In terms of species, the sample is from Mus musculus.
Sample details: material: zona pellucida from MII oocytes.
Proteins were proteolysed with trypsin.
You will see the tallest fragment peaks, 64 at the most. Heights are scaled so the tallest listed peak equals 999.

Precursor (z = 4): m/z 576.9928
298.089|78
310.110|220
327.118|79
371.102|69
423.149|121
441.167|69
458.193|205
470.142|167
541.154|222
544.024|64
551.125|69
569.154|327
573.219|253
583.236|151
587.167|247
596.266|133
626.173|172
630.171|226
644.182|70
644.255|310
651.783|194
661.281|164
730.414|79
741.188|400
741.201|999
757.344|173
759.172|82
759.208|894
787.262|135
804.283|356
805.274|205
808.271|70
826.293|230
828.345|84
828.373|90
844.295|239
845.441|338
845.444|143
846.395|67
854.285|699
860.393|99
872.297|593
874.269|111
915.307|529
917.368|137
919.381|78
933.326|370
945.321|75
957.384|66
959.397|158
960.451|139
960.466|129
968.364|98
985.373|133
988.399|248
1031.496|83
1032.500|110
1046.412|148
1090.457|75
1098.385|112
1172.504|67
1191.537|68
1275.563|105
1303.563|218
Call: EC(cam)C(cam)HGDLLEC(cam)ADDRAD(cam)LAK (0.55); alternatively EC(cam)C(cam)HGDLLEC(cam)ADDRADLAK(cam) (0.05); alternatively EC(cam)C(cam)HGDLLEC(cam)ADD(cam)RADLAK (0.05); alternatively something else (0.35)
Precursor neutral mass: 2303.942 Da
Matched peaks under the best match: b6-H2O = 741.201; b6 = 759.208; b7-H2O = 854.285; b7 = 872.297; b4-H2O = 569.154; b4 = 587.167; a7 = 844.295; internal HGD = 310.110; y11-NH3 = 1303.563; internal ADDR = 458.193; y11-H2O^2 = 651.783; b5-H2O = 626.173; internal C(cam)HGD = 470.142; y7 = 845.444; b8 = 985.373; y10^2 = 596.266; y8 = 960.466; y9 = 1031.496; y6 = 730.414; b5 = 644.182; b6-H2O^2 = 371.102; y10 = 1191.537; a8 = 957.384